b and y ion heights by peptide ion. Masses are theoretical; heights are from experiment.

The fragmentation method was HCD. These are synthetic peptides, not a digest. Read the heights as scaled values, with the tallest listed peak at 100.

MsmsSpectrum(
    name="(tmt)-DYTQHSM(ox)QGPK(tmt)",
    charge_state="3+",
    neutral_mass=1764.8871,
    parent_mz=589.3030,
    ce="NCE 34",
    moz=[237.168, 329.708, 345.197, 376.276, 403.226, 437.716, 446.742, 473.328, 481.232, 508.260, 515.271, 530.350, 554.750, 609.308, 618.779, 647.290, 658.409, 711.356, 737.367, 805.444, 874.426, 892.476, 961.458],
    rel_int=[4, 4, 10, 15, 6, 60, 10, 67, 81, 6, 23, 100, 46, 12, 31, 27, 44, 4, 79, 21, 21, 17, 4],
    ion=["y2++", "y4++", "b1+", "y1+", "y5++", "b5++", "y6++", "y2+", "b6++", "b2+", "y7++", "y3+", "b7++", "b3+", "b8++", "b9++", "y4+", "y10++", "b4+", "y5+", "b5+", "y6+", "b6+"]
)

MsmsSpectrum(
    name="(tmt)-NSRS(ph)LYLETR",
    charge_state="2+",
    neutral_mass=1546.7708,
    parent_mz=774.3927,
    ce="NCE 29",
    moz=[175.119, 276.167, 344.213, 405.209, 431.245, 515.750, 518.293, 572.292, 587.346, 602.790, 636.813, 681.357, 794.441, 961.439, 1030.492, 1143.576, 1204.572, 1272.619, 1373.666],
    rel_int=[23, 100, 10, 10, 2, 2, 12, 2, 12, 4, 3, 9, 16, 5, 3, 3, 3, 12, 2],
    ion=["y1+", "y2+", "b1+", "y3+", "b2+", "b6++", "y4+", "b7++", "b3+", "y9++", "b8++", "y5+", "y6+", "y7+", "b6+", "b7+", "y9+", "b8+", "b9+"]
)

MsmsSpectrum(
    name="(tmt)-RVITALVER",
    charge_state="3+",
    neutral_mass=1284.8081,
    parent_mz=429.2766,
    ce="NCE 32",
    moz=[175.119, 193.639, 243.174, 258.661, 299.716, 304.162, 350.239, 385.758, 403.230, 442.300, 491.834, 516.314, 556.355, 587.351, 688.399, 770.509, 801.483, 883.593, 900.551, 982.661],
    rel_int=[100, 15, 4, 4, 3, 12, 7, 38, 37, 81, 48, 49, 59, 57, 51, 17, 10, 30, 11, 5],
    ion=["y1+", "b1++", "b2++", "y4++", "b3++", "y2+", "b4++", "b5++", "y3+", "b6++", "b7++", "y4+", "b8++", "y5+", "y6+", "b5+", "y7+", "b6+", "y8+", "b7+"]
)

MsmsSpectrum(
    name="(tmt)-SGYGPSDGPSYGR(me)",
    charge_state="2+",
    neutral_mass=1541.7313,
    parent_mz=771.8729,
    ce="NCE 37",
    moz=[189.135, 246.156, 317.202, 374.224, 409.219, 496.251, 537.287, 593.304, 594.308, 650.326, 765.353, 778.393, 852.385, 893.420, 949.437, 950.442, 1006.459, 1134.526, 1169.522, 1226.544, 1297.590, 1354.611],
    rel_int=[25, 5, 20, 22, 4, 1, 26, 4, 27, 100, 2, 6, 1, 33, 3, 15, 5, 2, 1, 1, 1, 1],
    ion=["y1+", "y2+", "b1+", "b2+", "y3+", "y4+", "b3+", "y5+", "b4+", "y6+", "y7+", "b6+", "y8+", "b7+", "y9+", "b8+", "y10+", "b10+", "y11+", "y12+", "b11+", "b12+"]
)

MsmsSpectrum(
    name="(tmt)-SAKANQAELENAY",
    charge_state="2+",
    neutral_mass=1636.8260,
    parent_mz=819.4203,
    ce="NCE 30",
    moz=[182.081, 253.118, 367.161, 415.240, 450.759, 515.280, 516.334, 571.822, 587.371, 636.343, 693.365, 701.414, 728.883, 829.473, 900.510, 1029.553, 1142.637, 1271.679],
    rel_int=[13, 17, 11, 11, 16, 47, 37, 32, 29, 31, 17, 34, 88, 54, 61, 100, 54, 53],
    ion=["y1+", "y2+", "y3+", "b6++", "b7++", "b8++", "b3+", "b9++", "b4+", "b10++", "b11++", "b5+", "b12++", "b6+", "b7+", "b8+", "b9+", "b10+"]
)

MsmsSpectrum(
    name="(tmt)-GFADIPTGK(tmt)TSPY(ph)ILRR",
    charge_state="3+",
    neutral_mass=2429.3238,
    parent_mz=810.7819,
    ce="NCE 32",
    moz=[175.119, 287.192, 331.220, 434.260, 492.755, 505.297, 620.324, 673.398, 723.922, 733.408, 750.418, 767.438, 849.469, 906.011, 937.479, 963.524, 984.503, 1050.563, 1072.577, 1085.550, 1128.613],
    rel_int=[57, 8, 2, 8, 2, 6, 100, 13, 11, 24, 8, 20, 28, 59, 3, 4, 6, 3, 4, 8, 23],
    ion=["y1+", "b1+", "y2+", "b2+", "y7++", "b3+", "b4+", "b9++", "b10++", "b5+", "y10++", "b11++", "y12++", "y13++", "b13++", "y14++", "y7+", "b15++", "y16++", "y8+", "b16++"]
)

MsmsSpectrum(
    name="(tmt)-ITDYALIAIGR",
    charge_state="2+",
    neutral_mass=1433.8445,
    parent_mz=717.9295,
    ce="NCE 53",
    moz=[175.119, 232.140, 343.254, 345.224, 416.262, 444.302, 529.346, 559.329, 642.430, 713.467, 722.392, 793.429, 876.530, 906.513],
    rel_int=[49, 16, 27, 7, 12, 9, 5, 100, 2, 2, 44, 40, 7, 7],
    ion=["y1+", "y2+", "b1+", "y3+", "y4+", "b2+", "y5+", "b3+", "y6+", "y7+", "b4+", "b5+", "y8+", "b6+"]
)

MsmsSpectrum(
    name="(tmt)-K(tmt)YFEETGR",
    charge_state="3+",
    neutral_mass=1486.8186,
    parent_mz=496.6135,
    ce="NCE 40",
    moz=[175.119, 232.140, 294.218, 333.188, 375.749, 449.284, 462.231, 513.805, 578.326, 587.428, 591.273, 628.850, 657.361, 738.342, 750.491, 897.560, 901.405],
    rel_int=[100, 21, 41, 92, 45, 56, 50, 91, 69, 9, 32, 13, 29, 34, 2, 2, 56],
    ion=["y1+", "y2+", "b1++", "y3+", "b2++", "b3++", "y4+", "b4++", "b5++", "b1+", "y5+", "b6++", "b7++", "y6+", "b2+", "b3+", "y7+"]
)

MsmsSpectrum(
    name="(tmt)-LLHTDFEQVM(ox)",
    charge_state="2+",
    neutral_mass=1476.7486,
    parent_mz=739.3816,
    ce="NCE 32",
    moz=[166.053, 265.122, 343.254, 393.180, 405.240, 456.338, 478.774, 543.295, 593.397, 607.324, 656.859, 694.445, 809.472, 956.540, 1085.583, 1213.641, 1312.710],
    rel_int=[33, 27, 8, 2, 43, 17, 25, 77, 18, 100, 9, 8, 35, 15, 33, 20, 4],
    ion=["y1+", "y2+", "b1+", "y3+", "b5++", "b2+", "b6++", "b7++", "b3+", "b8++", "b9++", "b4+", "b5+", "b6+", "b7+", "b8+", "b9+"]
)